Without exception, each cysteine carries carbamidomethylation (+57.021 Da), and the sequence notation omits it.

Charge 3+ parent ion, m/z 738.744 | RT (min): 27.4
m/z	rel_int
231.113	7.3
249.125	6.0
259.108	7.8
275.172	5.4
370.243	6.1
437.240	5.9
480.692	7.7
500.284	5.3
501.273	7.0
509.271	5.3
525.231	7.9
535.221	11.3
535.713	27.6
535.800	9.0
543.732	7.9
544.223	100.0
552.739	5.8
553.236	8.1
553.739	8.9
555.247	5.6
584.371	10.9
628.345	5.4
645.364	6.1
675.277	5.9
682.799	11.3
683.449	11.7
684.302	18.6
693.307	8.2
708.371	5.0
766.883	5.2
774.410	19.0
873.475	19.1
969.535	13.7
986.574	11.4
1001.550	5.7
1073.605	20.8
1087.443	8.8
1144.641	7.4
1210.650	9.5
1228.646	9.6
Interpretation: KGAITIVGGGDTASLVEQQNKK, very likely
Modifications: none | Elemental formula: C94H164N28O33 | Matched intensity: 36% | Bond coverage: 10 of 21 | Precursor neutral mass: 2213.210 Da
Peaks accounted for: y9+ = 1073.605, y7+ = 873.475, y6+ = 774.410, b11+ = 969.535, b7+ = 683.449, y8+ = 986.574, b6+ = 584.371, b14+ = 1228.646, b14-H2O+ = 1210.650, b12++ = 535.800, y10+ = 1144.641, b4+ = 370.243, y5+ = 645.364, y7++ = 437.240, y5-NH3+ = 628.345, y4-NH3+ = 500.284

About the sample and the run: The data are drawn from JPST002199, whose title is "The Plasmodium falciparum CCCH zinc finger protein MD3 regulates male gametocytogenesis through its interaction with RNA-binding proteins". BioID proximity labelling in gametocytes, streptavidin enrichment of biotinylated proteins, then LC-MS/MS proteomics. The sample: organism: Plasmodium falciparum. Digestion was done with trypsin. How were the ions fragmented? By HCD.